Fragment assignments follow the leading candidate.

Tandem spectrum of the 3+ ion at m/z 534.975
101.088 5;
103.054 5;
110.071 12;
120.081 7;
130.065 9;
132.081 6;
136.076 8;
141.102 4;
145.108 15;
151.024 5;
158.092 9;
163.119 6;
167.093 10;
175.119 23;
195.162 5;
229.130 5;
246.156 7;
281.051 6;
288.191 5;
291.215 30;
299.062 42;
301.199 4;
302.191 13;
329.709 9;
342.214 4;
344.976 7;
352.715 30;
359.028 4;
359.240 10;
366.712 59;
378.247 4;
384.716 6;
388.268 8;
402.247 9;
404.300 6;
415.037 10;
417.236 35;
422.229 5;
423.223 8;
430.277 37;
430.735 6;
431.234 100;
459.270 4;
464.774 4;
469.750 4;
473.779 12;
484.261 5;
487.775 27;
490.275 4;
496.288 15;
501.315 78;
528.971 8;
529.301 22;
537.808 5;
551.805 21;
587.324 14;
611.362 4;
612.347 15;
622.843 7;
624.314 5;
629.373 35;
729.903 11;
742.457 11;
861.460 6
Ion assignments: 175.119 -> y1 +R; 246.156 -> y2 +A; 359.240 -> y3 +L; 430.277 -> y4 +A; 501.315 -> y5 +A; 629.373 -> y6 +Q; 742.457 -> y7 +L; 302.191 -> b2 2+ +[iTRAQ4plex]-K[iTRAQ4plex]E[Carbamidomethyl]; 366.712 -> b3 2+ +E; 861.460 -> b4 +E; 431.234 -> b4 2+; 487.775 -> b5 2+ +L; 551.805 -> b6 2+ +Q; 587.324 -> b7 2+ +A; 622.843 -> b8 2+ +A; 158.092 -> y1-NH3; 229.130 -> y2-NH3; 342.214 -> y3-NH3; 612.347 -> y6-NH3; 422.229 -> b4-H2O 2+; 528.971 -> precursor-H2O 3+; 529.301 -> precursor-NH3 3+; 145.108 -> cleaved tag
Proposed peptide: [iTRAQ4plex]-K[iTRAQ4plex]E[Carbamidomethyl]EELQAALAR
Chance of being right: 0.80
Could also be: [iTRAQ4plex]-K[iTRAQ4plex]EE[Carbamidomethyl]ELQAALAR (confidence 0.10)
These differ only in where the modification sits.
Measured neutral mass: 1601.903 Da

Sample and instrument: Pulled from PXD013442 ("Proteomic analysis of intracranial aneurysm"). Origin (species): Homo sapiens. Experimental condition: material: brain vessel tissue; groups in itraq mix: control and three intracranial aneurysm subgroups (pooled). Protease: trypsin. Spectra were acquired by HCD fragmentation; the instrument was LTQ Orbitrap.